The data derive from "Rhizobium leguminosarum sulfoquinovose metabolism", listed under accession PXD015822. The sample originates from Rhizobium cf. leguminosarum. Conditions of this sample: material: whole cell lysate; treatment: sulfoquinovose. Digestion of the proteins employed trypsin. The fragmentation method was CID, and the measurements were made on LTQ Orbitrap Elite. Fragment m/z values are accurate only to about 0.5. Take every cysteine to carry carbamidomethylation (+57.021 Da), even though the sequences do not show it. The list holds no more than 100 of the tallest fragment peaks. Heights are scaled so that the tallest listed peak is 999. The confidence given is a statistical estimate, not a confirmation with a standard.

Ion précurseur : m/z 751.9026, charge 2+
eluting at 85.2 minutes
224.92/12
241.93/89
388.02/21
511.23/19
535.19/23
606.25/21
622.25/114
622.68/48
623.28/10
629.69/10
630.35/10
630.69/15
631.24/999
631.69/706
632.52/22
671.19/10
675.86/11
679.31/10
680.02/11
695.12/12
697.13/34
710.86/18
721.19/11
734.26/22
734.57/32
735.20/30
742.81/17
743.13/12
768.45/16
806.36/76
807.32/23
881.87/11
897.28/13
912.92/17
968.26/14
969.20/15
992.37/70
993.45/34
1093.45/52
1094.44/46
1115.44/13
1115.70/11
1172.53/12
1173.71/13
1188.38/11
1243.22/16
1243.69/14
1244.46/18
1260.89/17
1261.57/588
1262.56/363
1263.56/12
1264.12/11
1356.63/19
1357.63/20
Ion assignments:
* 388.02 = y4
* 535.19 = y5 +F
* 606.25 = y6 +A
* 735.20 = y7 +E
* 806.36 = y8 +A
* 992.37 = y9 +W
* 1093.45 = y10 +T
* 1261.57 = y12 +PA
* 631.24 = y12++
* 241.93 = b2 +LQ
* 697.13 = b6
* 1115.44 = b10
* 1356.63 = b13 +GAI
* 622.25 = y12-H2O++
* 807.32 = y8 13C
* 993.45 = y9 13C
* 1094.44 = y10 13C
* 1262.56 = y12 13C
* 1357.63 = b13 13C
Candidates, best first:
* LQPATWAEAFGAIK (confidence 99%)
Modifications: none; Formula: C71H107N17O19; Theoretical neutral mass: 1501.7929 Da; Precursor error: -1.5 ppm; Neutral mass: 1501.791 Da; Stretches of unproven order: L1-Q2, P3-A4, G11-I13